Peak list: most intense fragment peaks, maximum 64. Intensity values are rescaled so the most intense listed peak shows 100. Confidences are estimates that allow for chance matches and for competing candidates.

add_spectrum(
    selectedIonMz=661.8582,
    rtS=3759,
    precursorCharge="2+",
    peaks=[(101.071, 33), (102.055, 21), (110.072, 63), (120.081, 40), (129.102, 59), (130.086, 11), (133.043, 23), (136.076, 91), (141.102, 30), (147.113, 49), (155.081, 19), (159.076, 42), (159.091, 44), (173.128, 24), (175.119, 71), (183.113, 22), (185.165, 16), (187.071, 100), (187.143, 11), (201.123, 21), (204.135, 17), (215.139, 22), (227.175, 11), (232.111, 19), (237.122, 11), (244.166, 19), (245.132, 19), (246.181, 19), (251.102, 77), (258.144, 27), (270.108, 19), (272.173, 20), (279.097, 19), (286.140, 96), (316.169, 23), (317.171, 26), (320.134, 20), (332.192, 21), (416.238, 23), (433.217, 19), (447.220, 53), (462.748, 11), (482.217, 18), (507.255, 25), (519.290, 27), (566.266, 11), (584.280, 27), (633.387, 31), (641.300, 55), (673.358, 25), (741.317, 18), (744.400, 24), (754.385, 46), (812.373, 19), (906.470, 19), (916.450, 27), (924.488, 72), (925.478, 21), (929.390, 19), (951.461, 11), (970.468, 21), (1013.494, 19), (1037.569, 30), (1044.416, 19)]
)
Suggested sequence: GEVLGLLGHN[Deamidated]GAGK, 0.95
PTMs: deamidation on N10 | Matched intensity: 42% | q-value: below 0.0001 | Observed mass: 1321.702 Da
Peak assignments: 147.113 y1; 204.135 y2; 332.192 y4; 447.220 y5; 584.280 y6; 641.300 y7; 754.385 y8; 924.488 y10; 462.748 y10 2+; 1037.569 y11; 519.290 y11 2+; 187.071 b2; 286.140 b3; 129.102 y1-H2O; 130.086 y1-NH3; 159.076 a2; 258.144 a3; 102.055 E immonium; 110.072 H immonium

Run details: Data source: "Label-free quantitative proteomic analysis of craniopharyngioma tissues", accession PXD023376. This one is from Homo sapiens. Conditions of this sample: material: tumor tissue; clinical group: adamantinomatous craniopharyngioma. Peptides were produced with trypsin as the protease. The spectra come from Q Exactive Plus, and fragmentation was by HCD.